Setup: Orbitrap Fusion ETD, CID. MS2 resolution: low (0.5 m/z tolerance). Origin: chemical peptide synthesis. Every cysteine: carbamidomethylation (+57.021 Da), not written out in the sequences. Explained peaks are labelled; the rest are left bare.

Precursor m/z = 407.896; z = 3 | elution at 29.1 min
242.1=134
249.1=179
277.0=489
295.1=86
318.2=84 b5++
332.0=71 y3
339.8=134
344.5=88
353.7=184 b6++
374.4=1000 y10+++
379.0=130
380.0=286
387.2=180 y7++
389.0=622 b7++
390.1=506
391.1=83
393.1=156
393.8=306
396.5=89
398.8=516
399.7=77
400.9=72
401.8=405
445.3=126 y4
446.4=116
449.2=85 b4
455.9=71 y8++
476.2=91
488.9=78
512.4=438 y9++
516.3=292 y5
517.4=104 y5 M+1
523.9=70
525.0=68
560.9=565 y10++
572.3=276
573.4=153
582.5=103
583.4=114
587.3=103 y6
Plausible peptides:
  TPLHWAAIKGQ, 99%
Formula: C57H88N16O14
Theoretical neutral mass: 1220.6666 Da
Share of listed intensity explained: 45%
Backbone bonds with an ion: 8 of 10
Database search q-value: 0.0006
Observed mass: 1220.666 Da
Termini: one end was not made by the enzyme